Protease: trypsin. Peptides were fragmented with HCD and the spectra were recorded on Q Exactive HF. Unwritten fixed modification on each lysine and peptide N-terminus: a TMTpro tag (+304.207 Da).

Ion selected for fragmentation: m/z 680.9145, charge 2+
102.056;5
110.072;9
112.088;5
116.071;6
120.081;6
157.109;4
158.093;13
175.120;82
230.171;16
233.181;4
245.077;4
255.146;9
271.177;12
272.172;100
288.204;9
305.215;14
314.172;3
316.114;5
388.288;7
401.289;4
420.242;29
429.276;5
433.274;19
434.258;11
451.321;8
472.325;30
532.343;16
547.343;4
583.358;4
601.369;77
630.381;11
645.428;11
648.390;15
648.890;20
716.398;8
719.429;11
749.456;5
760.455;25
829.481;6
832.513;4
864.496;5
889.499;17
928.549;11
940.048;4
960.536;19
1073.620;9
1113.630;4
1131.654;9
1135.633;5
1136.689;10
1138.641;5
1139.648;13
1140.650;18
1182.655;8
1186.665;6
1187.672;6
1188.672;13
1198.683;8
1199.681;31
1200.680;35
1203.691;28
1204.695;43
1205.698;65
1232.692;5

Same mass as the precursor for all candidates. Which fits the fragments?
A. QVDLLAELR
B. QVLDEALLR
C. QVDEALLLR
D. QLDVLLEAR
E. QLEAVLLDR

Which one? B, QVLDEALLR.

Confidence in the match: 0.99
Peak labels: 175.120 = y1 | 601.369 = y5 | 472.325 = y4 | 760.455 = b4 | 960.536 = b6 | 433.274 = b1 | 889.499 = b5 | 532.343 = b2 | 305.215 = intact tag | 158.093 = y1-NH3 | 271.177 = y2-NH3 | 645.428 = b3 | 928.549 = y8 | 1073.620 = b7 | 288.204 = y2 | 716.398 = y6 | 829.481 = y7 | 316.114 = int DEA | 112.088 = Imm-R-NH3 | 102.056 = Imm-E | 401.289 = y3 | 157.109 = y1-H2O | 583.358 = y5-H2O | 314.172 = int EAL